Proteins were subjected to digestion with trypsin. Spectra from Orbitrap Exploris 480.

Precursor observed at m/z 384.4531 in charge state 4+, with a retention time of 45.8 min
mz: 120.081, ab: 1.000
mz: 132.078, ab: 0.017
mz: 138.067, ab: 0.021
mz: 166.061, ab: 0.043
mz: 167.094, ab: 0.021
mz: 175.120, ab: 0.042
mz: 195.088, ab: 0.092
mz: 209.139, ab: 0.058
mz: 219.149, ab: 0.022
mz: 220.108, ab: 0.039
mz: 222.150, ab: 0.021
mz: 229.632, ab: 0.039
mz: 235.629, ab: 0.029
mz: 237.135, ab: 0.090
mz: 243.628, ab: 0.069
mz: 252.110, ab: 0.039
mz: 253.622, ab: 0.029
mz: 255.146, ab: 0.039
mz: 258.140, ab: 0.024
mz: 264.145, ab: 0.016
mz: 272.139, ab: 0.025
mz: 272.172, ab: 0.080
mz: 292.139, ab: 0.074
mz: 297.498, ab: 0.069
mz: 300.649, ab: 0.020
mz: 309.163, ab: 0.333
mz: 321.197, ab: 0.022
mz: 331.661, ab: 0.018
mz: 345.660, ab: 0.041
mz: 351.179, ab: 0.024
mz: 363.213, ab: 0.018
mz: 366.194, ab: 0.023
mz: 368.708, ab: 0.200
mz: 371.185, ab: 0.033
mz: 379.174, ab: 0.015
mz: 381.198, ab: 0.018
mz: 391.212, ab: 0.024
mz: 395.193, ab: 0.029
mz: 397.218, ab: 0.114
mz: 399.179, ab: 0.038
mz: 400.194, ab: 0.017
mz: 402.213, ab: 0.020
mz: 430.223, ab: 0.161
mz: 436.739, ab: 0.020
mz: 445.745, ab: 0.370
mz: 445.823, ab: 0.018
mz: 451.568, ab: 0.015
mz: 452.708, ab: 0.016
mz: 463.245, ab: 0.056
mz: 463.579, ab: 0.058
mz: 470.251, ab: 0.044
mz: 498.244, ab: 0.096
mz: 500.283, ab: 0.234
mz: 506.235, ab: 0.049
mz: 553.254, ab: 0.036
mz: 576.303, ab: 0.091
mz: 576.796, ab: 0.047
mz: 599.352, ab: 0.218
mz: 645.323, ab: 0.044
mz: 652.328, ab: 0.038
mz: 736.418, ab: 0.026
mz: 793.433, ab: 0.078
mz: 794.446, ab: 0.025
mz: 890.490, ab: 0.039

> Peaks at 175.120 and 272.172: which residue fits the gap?
gap=97.052; residue=proline (P); residue mass=97.053

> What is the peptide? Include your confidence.
FVHGGFPGHVDLPR
Confidence: 0.99
Also possible: nothing close

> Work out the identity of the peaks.
175.120 y1 +R; 272.172 y2 +P; 500.283 y4 +DL; 599.352 y5 +V; 736.418 y6 +H; 368.708 y6^2; 793.433 y7 +G; 397.218 y7^2; 890.490 y8 +P; 445.745 y8^2; 297.498 y8^3; 576.303 y11^2 +GGF; 430.223 y12^3 +H; 463.245 y13^3 +V; 498.244 b5; 645.323 b6 +F; 400.194 b8^2 +PG; 255.146 y2-17; 436.739 y8-18^2; 366.194 b3-18; 219.149 a2; 470.251 a5; 167.094 int(HG-28); 195.088 int(HG); 209.139 int(VH-28); 237.135 int(VH); 252.110 int(HGG); 292.139 int(PGH); 351.179 int(VHGG); 391.212 int(PGHV); 399.179 int(HGGF); 506.235 int(PGHVD); 120.081 immonium F; 463.579 y13^3 iso1

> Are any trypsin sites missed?
None were missed.

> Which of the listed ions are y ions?
y1, y2, y4, y5, y6, y7, y8, y11, y12 and y13.

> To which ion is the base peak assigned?
Identity of m/z 120.081: immonium F - the immonium ion of phenylalanine.

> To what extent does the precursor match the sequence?
That is an error of -0.5 ppm, since the calculated m/z is 384.4533.